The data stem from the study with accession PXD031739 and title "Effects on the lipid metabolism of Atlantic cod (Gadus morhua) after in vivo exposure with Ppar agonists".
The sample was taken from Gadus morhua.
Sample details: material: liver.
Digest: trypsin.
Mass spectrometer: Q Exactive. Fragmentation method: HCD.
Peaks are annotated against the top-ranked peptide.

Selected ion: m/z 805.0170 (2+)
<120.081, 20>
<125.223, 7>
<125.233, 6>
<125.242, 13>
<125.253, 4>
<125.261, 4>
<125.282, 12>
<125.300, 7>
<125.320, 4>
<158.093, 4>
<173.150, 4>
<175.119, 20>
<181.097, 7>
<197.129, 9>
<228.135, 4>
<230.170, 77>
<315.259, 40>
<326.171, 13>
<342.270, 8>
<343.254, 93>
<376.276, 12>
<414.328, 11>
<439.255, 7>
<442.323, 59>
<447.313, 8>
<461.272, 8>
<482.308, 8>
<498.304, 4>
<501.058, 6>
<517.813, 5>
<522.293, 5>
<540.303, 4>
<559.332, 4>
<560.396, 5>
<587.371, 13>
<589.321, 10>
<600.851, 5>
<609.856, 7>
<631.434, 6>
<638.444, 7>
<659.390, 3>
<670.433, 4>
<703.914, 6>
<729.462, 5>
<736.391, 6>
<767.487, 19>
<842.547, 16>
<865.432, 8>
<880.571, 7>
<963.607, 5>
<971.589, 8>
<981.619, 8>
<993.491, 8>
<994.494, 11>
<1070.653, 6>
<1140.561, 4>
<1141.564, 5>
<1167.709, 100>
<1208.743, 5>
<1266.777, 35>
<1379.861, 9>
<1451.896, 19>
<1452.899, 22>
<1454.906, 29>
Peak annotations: 158.093 -> y1-NH3, 175.119 -> y1, 197.129 -> int VP, 228.135 -> int IN, 230.170 -> cleaved tag, 315.259 -> a1, 326.171 -> int PVE, 343.254 -> b1, 414.328 -> a2, 439.255 -> int PVEI, 442.323 -> b2, 498.304 -> y4-NH3, 540.303 -> int PVEIT, 638.444 -> b4, 729.462 -> y6, 767.487 -> b5, 842.547 -> y7, 880.571 -> b6, 963.607 -> b7-H2O, 971.589 -> y8, 981.619 -> b7, 1070.653 -> y9, 1167.709 -> y10, 1208.743 -> b9, 1266.777 -> y11
Possible sequences: {"[TMT6plex]-IVPVEITINLLR": "confident"}
Modifications: a TMT 6/10/11-plex tag on the N-terminus
Theoretical neutral mass: 1608.0177 Da
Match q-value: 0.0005
Protein match: UMP-CMP kinase (cmpk, A0A8C5F9L8)
Measured neutral mass: 1608.019 Da